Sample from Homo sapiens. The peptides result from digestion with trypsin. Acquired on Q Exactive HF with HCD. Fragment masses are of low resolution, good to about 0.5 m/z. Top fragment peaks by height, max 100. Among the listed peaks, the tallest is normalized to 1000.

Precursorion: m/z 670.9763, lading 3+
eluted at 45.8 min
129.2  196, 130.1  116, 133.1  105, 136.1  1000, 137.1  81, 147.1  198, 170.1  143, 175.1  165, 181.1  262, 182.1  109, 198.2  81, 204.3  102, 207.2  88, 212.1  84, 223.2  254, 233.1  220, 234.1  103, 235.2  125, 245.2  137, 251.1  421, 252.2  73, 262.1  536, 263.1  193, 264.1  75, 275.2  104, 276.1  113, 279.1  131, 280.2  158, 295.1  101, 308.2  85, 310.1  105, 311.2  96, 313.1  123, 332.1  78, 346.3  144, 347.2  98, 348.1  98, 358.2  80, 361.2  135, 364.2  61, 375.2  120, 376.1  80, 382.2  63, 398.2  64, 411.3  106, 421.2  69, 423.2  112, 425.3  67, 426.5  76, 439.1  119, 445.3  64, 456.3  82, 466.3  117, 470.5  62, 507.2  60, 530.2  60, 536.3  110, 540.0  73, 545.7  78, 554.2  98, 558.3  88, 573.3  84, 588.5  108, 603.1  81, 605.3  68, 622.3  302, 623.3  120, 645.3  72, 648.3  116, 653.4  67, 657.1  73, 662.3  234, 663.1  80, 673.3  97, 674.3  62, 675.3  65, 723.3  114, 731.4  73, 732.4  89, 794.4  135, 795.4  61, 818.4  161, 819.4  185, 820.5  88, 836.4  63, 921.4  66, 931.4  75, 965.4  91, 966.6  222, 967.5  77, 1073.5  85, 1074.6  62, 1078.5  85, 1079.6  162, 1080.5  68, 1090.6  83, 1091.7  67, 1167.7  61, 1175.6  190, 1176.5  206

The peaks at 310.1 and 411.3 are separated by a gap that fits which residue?
The gap comes to 101.2. The residue that fits is threonine (T), residue mass 101.0.

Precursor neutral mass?
2009.907 Da; that is (m/z − 1.00728) times 3.

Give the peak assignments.
y1 = 147.1; y2 = 310.1; y3 = 411.3; y5 = 622.3; y6 = 723.3; y7 = 794.4; y8 = 931.4; y8^2 = 466.3; y9 = 1078.5; y9^2 = 540.0; y10 = 1175.6; y10^2 = 588.5; y11^2 = 657.1; b2 = 279.1; b3 = 439.1; b6 = 836.4; y4-H2O = 507.2; y5-NH3 = 605.3; a2 = 251.1; immonium Y = 136.1; y5+i = 623.3; y7+i = 795.4

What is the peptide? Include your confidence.
YDC[Carbamidomethyl]FLHPFHATPNTYK
P(correct): 99%

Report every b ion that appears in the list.
b2, b3 and b6.

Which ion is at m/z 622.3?
The signal at m/z 622.3 is annotated y5: the last 5 residues (PNTYK), charge 1+.

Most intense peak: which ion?
The identity of the m/z 136.1 peak is immonium Y: the immonium ion of tyrosine.